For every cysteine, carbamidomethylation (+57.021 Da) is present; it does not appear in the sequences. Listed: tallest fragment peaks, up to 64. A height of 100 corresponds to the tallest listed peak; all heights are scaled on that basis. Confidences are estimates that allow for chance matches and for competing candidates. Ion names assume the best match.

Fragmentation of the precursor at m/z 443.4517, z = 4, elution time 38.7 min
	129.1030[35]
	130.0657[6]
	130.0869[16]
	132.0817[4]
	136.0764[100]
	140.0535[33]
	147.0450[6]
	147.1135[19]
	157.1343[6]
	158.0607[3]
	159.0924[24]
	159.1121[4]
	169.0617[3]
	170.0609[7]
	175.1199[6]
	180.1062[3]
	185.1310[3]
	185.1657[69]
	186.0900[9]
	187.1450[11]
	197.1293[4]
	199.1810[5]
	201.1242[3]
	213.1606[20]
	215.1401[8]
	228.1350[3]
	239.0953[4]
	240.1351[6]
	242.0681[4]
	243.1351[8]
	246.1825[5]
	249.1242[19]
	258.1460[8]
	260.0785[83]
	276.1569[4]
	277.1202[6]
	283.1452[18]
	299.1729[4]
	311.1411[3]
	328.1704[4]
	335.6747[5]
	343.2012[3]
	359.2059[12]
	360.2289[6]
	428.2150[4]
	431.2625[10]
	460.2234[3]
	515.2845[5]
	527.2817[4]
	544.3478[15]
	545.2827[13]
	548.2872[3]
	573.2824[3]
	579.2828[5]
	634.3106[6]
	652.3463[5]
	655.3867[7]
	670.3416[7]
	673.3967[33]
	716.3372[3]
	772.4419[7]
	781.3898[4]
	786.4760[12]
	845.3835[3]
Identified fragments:
147.1135 y1
276.1569 y2
579.2828 y5
716.3372 y6
845.3835 y7
311.1411 b2
129.1030 y1-H2O
130.0869 y1-NH3
258.1460 y2-H2O
130.0657 y2-NH3^2
515.2845 y5-CH4SO
652.3463 y6-CH4SO
781.3898 y7-CH4SO
283.1452 a2
136.0764 Y immonium
159.0924 W immonium
Sequences that fit:
#1 YFEGDWKEHGM[+15.9949]VEK - 0.90
Modified residues: oxidation on M11 | Chemical formula: C80H111N19O25S | Backbone bonds with an ion: 6 of 13 | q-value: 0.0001 | From protein: Hydrazine synthase subunit alpha (kuste2861, Q1Q0T2) | Species: Kuenenia stuttgartiensis | Neutral mass: 1769.778 Da | Stretches of unproven order: Y1-F2, E3-K7, G10-V12

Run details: Species in the dataset: Candidatus Kuenenia stuttgartensis and Candidatus Brocadia sapporoensis. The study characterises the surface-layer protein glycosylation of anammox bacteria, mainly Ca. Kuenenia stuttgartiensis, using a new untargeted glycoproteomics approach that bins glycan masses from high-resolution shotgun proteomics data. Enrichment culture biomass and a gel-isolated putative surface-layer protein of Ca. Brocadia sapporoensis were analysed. Recorded for this sample: material: enrichment culture biomass. For digestion, trypsin was used. The peptide ions were fragmented by HCD; the mass spectrometer was Q Exactive.